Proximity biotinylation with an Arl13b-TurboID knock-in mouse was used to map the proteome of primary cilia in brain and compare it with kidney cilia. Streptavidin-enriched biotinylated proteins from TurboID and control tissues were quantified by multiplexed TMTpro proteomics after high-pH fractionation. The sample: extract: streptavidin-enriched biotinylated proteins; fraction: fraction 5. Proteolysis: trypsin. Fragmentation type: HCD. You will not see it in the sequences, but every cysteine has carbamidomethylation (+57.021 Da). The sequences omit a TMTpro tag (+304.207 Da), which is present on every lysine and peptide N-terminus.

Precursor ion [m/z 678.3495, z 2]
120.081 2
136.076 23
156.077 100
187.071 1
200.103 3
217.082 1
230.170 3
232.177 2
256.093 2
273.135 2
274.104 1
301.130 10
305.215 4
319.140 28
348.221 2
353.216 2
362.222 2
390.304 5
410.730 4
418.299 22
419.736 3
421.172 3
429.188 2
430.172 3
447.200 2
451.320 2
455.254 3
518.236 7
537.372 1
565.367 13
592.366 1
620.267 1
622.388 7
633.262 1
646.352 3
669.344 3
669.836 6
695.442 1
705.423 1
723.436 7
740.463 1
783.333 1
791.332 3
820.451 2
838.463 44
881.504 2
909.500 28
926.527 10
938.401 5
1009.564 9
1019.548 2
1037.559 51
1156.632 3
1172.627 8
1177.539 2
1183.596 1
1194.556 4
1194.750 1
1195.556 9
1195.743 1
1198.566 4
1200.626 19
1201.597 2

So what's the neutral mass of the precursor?
M = (m/z − 1.00728) × 2 = 1354.684 Da.

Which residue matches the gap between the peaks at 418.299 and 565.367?
Difference 147.068, in line with phenylalanine (F) (residue mass 147.068).

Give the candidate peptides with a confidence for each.
LFGTDAQYH
Estimated probability: 99%

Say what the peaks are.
[(120.08, "immonium F"), (136.08, "immonium Y"), (156.08, "y1"), (187.07, "internal DA"), (200.10, "internal AQ"), (217.08, "internal TD"), (256.09, "internal GTD-H2O"), (274.10, "internal GTD"), (301.13, "y2-H2O"), (305.22, "cleaved tag"), (319.14, "y2"), (390.30, "a1"), (418.30, "b1"), (421.17, "internal FGTD"), (429.19, "y3-H2O"), (430.17, "y3-NH3"), (447.20, "y3"), (518.24, "y4"), (537.37, "a2"), (565.37, "b2"), (622.39, "b3"), (633.26, "y5"), (669.34, "parent-H2O²⁺"), (669.84, "parent-NH3²⁺"), (695.44, "a4"), (705.42, "b4-H2O"), (723.44, "b4"), (791.33, "y7"), (820.45, "b5-H2O"), (838.46, "b5"), (881.50, "a6"), (909.50, "b6"), (938.40, "y8"), (1009.56, "a7"), (1019.55, "b7-H2O"), (1037.56, "b7"), (1172.63, "a8"), (1183.60, "b8-NH3"), (1200.63, "b8")]

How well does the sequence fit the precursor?
Theoretical m/z 678.3494; mass error +0.2 ppm.

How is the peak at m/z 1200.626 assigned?
The ion observed at m/z 1200.626 is b8. It represents the first 8 residues (LFGTDAQY), charge 1+.

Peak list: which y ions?
y1, y2, y3, y4, y5, y7 and y8.

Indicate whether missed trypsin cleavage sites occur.
Count: 0.